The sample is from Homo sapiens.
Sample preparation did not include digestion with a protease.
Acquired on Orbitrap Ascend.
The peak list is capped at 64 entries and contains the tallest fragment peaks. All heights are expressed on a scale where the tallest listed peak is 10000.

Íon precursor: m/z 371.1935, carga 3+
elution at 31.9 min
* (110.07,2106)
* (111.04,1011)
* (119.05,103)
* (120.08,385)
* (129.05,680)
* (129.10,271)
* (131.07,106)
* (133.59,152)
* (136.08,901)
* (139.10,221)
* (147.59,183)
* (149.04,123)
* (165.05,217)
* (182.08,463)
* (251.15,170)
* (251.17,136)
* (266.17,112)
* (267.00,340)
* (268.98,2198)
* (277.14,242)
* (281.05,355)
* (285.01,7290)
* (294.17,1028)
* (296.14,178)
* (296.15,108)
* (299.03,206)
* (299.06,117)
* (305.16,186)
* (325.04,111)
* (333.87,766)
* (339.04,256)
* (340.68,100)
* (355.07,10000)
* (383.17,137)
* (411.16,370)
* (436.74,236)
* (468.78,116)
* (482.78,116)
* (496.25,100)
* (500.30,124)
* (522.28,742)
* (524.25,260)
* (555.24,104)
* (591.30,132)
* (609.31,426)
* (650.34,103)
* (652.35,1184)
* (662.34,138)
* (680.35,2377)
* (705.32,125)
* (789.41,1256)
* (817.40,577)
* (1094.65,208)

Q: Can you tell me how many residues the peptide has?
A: Length: 9 residues.

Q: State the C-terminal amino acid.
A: Tyrosine, i.e. Y.

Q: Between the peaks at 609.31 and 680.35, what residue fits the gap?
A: Measured gap 71.04 versus residue mass 71.04: a match to alanine (A).

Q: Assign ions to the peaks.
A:
- 182.08: y1
- 705.32: y6
- 294.17: b2
- 147.59: b2(2+)
- 522.28: b4
- 609.31: b5
- 305.16: b5(2+)
- 680.35: b6
- 340.68: b6(2+)
- 817.40: b7
- 277.14: b2-NH3
- 591.30: b5-H2O
- 296.15: b5-H2O(2+)
- 662.34: b6-H2O
- 266.17: a2
- 652.35: a6
- 789.41: a7
- 296.14: int. SAH
- 411.16: int. DSAH
- 110.07: imm H
- 136.08: imm Y

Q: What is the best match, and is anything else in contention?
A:
#1 RHIDSAHLY | 99%